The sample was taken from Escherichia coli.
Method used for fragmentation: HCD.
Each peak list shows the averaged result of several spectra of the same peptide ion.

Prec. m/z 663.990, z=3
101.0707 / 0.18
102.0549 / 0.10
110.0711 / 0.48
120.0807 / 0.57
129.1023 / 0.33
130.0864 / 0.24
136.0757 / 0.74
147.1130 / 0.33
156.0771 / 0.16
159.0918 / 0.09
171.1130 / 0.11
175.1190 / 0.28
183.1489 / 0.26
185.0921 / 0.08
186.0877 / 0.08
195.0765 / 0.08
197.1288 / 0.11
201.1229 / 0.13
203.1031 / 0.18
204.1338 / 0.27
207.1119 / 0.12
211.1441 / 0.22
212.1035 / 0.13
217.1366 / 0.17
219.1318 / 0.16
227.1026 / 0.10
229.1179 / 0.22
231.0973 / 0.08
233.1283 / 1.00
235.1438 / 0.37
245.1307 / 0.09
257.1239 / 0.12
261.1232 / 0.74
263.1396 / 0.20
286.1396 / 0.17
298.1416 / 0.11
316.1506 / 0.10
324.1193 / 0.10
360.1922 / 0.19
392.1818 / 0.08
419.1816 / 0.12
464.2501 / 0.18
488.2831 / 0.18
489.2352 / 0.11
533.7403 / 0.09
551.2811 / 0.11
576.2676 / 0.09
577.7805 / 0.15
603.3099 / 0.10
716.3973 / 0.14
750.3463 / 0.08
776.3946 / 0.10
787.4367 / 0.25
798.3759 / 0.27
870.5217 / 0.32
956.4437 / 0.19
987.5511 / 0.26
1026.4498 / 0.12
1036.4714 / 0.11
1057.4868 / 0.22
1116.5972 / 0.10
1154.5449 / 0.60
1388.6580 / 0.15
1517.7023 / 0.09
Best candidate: IPYVESFPTGTPQSPYGK, carrying a sodium ion in place of a proton (+21.982 Da) at an undetermined site
Probability correct: 90%
Alternative assignments: n/a
Ions assigned: 798.3759 y7, 956.4437 y9, 1057.4868 y10, 1154.5449 y11, 577.7805 y11^2, 1388.6580 y13, 1517.7023 y14, 211.1441 b2, 750.3463 y14-18^2, 183.1489 a2, 298.1416 internal VES-18, 316.1506 internal VES, 360.1922 internal PYV, 392.1818 internal YVE, 489.2352 internal PYVE, 576.2676 internal PYVES, 101.0707 immonium Q, 102.0549 immonium E, 120.0807 immonium F, 136.0757 immonium Y